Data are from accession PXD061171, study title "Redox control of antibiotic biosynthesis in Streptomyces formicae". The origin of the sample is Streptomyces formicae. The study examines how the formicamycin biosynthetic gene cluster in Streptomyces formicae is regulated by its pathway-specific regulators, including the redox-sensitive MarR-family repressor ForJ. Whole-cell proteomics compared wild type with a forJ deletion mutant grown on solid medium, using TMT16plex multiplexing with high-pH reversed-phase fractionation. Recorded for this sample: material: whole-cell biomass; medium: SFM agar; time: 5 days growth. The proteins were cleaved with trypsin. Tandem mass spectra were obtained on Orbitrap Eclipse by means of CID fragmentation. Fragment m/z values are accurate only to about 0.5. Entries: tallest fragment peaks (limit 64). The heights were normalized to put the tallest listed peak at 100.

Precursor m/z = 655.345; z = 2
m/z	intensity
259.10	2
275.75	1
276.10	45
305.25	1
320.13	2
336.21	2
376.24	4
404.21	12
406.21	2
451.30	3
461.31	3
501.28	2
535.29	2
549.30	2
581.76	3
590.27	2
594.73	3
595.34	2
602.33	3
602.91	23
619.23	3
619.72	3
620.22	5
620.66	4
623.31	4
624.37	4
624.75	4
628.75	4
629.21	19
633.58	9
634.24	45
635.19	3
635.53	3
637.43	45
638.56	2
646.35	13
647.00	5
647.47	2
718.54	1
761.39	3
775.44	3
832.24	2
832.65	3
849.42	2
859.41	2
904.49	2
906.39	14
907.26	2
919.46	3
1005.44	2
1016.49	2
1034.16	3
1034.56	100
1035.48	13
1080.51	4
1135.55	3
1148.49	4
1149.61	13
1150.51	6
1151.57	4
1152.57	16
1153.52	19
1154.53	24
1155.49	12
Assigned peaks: 276.10 y2 | 376.24 a1 | 404.21 b1 | 461.31 b2 | 619.23 a3 | 629.21 b3-18 | 646.35 precursor-18^2 | 761.39 b4 | 849.42 y7 | 906.39 y8 | 907.26 y8 M+1 | 919.46 b6 | 1016.49 b7-18 | 1034.56 b7 | 1035.48 b7 M+1 | 1135.55 b8
Matches:
#1 (tmtpro)-VGWNASDTR | firm
Elemental formula: C50[13C]7H89N15[15N]2O18; Matched intensity: 43%; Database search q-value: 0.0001